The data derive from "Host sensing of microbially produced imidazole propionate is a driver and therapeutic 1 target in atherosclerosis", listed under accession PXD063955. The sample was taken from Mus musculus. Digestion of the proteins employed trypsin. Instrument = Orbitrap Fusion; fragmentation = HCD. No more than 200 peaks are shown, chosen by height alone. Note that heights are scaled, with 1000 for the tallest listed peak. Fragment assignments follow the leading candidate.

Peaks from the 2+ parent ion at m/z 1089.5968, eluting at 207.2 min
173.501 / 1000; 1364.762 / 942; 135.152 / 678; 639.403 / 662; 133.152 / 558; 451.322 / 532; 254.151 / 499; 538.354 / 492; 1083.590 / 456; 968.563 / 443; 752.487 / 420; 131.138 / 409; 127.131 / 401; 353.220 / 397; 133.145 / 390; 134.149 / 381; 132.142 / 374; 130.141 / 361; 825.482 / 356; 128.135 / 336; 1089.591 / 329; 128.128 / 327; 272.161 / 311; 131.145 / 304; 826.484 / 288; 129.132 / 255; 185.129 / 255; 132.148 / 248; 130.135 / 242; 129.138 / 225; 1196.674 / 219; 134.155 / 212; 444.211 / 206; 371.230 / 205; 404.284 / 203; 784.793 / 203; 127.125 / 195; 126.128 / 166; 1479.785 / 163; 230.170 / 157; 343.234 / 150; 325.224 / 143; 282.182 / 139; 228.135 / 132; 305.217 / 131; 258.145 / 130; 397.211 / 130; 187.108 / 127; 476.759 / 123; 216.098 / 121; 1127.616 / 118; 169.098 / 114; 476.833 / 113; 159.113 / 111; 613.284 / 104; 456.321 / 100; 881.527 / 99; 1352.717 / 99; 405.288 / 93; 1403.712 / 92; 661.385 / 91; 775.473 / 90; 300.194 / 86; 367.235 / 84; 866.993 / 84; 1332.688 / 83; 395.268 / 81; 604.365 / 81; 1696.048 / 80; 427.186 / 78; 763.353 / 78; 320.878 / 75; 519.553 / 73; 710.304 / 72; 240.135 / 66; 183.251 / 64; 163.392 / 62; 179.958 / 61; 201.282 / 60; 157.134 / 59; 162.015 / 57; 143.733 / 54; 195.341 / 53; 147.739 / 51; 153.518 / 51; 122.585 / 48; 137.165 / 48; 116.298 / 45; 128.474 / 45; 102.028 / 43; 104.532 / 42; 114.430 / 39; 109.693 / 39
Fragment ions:
y1 +K[+304.2071]	451.322
y2 +S	538.354
y3 +T	639.403
y4 +L	752.487
y5 +E	881.527
y6 +S	968.563
y7 +D	1083.590
y8 +L	1196.674
y10 +PA	1364.762
y11 +D	1479.785
b2 +LA	185.129
b3 +S	272.161
b4 +V	371.230
b3-H2O	254.151
b4-H2O	353.220
a2	157.134
a4	343.234
internal SV-CO	159.113
internal PA	169.098
internal SV	187.108
internal NT	216.098
internal LN	228.135
internal ASV-H2O	240.135
internal ASV	258.145
internal PAL	282.182
internal SVL	300.194
internal DPAL	397.211
internal LNTD	444.211
internal PALDSE	613.284
cleaved tag	305.217
reporter ion	126.128
reporter ion	127.125
reporter ion	127.131
reporter ion	128.128
reporter ion	128.135
reporter ion	129.132
reporter ion	129.138
reporter ion	130.135
reporter ion	130.141
reporter ion	131.138
reporter ion	131.145
reporter ion	132.142
reporter ion	132.148
reporter ion	133.145
reporter ion	133.152
reporter ion	134.149
reporter ion	134.155
reporter ion	135.152
Candidates, best first:
* LASVLNTDPALDSELTSK[+304.2071]	99%
Modified residues: a TMTpro tag on K18
Mass error: +1.8 ppm
Backbone bonds with an ion: 13 of 17
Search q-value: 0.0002
Measured neutral mass: 2177.179 Da